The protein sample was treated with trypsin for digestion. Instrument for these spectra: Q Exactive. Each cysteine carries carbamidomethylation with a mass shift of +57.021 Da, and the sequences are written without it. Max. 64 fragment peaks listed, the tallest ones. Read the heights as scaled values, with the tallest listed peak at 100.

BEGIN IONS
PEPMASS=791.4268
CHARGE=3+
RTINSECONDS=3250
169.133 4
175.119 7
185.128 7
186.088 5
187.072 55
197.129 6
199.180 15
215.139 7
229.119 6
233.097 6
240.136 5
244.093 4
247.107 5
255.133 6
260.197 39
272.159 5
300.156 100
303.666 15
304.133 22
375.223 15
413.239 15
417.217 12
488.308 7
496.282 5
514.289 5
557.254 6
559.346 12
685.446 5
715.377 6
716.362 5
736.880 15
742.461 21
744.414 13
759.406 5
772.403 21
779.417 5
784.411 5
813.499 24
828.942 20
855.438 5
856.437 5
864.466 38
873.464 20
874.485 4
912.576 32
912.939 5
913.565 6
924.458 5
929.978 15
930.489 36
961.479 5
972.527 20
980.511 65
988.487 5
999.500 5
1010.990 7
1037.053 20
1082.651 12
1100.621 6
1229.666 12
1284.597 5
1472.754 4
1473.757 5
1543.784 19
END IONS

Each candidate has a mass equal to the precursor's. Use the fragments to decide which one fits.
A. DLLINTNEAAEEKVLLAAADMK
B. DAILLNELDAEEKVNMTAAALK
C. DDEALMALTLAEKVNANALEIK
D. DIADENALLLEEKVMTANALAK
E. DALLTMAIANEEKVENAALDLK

E.

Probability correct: 90%
Ions assigned: 185.128: int. AL | 186.088: int. AN | 187.072: b2 | 197.129: int. LT-18 | 215.139: int. LT | 229.119: int. VE | 244.093: int. NE | 260.197: y2 | 272.159: a3 | 300.156: b3 | 304.133: int. TMA | 375.223: y3 | 413.239: b4 | 417.217: int. LTMA | 488.308: y4 | 496.282: b5-18 | 514.289: b5 | 559.346: y5 | 716.362: b7 | 736.880: y13(2+) | 744.414: y7 | 772.403: y14(2+) | 828.942: y15(2+) | 856.437: y8-17 | 864.466: y16(2+) | 873.464: y8 | 929.978: y17(2+) | 972.527: y9 | 980.511: y18(2+) | 999.500: b19(2+) | 1037.053: y19(2+) | 1100.621: y10 | 1229.666: y11 | 1472.754: y13 | 1473.757: y13 isotope | 1543.784: y14